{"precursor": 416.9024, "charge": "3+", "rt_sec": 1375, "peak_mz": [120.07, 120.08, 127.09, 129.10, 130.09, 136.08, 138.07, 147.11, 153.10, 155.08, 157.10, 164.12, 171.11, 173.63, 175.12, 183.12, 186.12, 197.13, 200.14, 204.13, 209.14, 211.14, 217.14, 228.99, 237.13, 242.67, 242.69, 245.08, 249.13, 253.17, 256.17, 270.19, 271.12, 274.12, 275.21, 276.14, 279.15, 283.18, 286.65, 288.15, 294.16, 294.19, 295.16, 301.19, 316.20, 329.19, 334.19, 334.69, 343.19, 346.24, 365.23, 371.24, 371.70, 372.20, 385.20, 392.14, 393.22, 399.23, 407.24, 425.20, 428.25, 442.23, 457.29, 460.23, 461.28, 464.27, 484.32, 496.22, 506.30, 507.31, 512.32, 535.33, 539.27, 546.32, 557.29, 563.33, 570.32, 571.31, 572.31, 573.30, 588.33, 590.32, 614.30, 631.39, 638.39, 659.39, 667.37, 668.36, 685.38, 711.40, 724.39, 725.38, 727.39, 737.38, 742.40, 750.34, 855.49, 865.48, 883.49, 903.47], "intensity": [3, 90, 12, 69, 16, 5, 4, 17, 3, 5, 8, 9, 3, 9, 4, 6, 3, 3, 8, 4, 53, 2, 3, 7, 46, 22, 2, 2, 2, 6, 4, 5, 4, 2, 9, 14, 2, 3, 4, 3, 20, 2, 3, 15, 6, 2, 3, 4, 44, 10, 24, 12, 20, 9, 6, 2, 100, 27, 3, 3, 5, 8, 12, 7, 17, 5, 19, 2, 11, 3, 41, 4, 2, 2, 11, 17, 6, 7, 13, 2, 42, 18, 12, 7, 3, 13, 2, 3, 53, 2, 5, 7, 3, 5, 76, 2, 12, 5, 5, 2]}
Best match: LREIFEDAKK - 0.99
Modified residues: none
Molecular formula: C56H93N15O17
Mass error: -1.6 ppm
Backbone bonds with an ion: 8 of 9
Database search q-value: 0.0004
Neutral mass: 1247.685 Da
Residues the ladder does not order: L1-R2
Annotated peaks:
- 120.08: immonium F
- 127.09: b2-NH3++
- 129.10: y1-H2O
- 130.09: y1-NH3
- 147.11: y1
- 173.63: y3++
- 253.17: b2-NH3
- 270.19: b2
- 275.21: y2
- 286.65: y5-H2O++
- 346.24: y3
- 371.24: a3
- 392.14: int FED
- 399.23: b3
- 461.28: y4
- 484.32: a4
- 512.32: b4
- 572.31: y5-H2O
- 573.30: y5-NH3
- 590.32: y5
- 631.39: a5
- 659.39: b5
- 737.38: y6
- 903.47: b7

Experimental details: Conditions of this sample: organism: Metallosphaera javensis and Candidatus Micrarchaeota ARM-1; material: whole cells; treatment: co-culture with symbiont ARM-1. Cleaved with trypsin. Data were collected with HCD fragmentation on Orbitrap Exploris 480.